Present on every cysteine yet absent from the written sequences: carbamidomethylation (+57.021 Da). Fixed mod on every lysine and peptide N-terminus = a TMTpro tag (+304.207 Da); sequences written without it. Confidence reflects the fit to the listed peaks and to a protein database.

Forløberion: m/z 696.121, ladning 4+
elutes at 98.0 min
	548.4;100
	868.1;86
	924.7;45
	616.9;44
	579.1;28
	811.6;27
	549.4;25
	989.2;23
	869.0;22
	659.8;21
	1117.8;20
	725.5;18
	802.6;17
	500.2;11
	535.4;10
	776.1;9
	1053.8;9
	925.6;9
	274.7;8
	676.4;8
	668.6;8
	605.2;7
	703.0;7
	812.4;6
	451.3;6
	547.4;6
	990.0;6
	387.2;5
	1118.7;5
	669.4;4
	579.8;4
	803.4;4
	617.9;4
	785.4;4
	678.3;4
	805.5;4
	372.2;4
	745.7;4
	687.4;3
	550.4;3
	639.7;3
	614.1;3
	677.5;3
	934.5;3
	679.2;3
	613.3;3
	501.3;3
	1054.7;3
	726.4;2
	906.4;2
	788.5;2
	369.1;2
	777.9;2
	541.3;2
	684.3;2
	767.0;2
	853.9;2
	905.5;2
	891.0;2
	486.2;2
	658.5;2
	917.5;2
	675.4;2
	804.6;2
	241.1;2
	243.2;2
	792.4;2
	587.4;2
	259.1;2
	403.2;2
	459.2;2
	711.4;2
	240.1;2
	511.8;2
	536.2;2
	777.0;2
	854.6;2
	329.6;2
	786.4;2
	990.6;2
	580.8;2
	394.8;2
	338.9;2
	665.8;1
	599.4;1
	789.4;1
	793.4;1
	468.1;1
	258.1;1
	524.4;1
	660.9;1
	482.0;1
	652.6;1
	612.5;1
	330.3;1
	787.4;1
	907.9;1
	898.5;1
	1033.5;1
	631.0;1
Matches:
  DLHEEMNYITAIIEEQPK (prob. 99%)
Chemical formula: C111[13C]14H199N25[15N]4O39S
Matched intensity: 55%
Bond coverage: 9 of 17
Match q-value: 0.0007
Source protein: Protein farnesyltransferase/geranylgeranyltransferase type-1 subunit alpha (FNTA, P49354)
Order taken from the database: D1-I9
Marked peaks: 274.7 y2^2+ | 451.3 y1 | 548.4 y2 | 549.4 y2 isotope | 676.4 y3 | 677.5 y3 isotope | 725.5 b9^2+ | 776.1 b10^2+ | 802.6 b11-H2O^2+ | 805.5 y4 | 811.6 b11^2+ | 868.1 b12^2+ | 917.5 y5-NH3 | 924.7 b13^2+ | 934.5 y5 | 989.2 b14^2+ | 1053.8 b15^2+ | 1117.8 b16^2+

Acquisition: The material is from Homo sapiens. Recorded for this sample: material: retina (macular punch inferior to fovea); mixed in multiplex: post-mortem interval 12 h and 18 h, 7 donors; fraction: high pH fraction 26% acetonitrile. The protease used was trypsin. Tandem mass spectra were obtained on Orbitrap Eclipse by means of CID fragmentation. Fragment masses are of low resolution, good to about 0.5 m/z.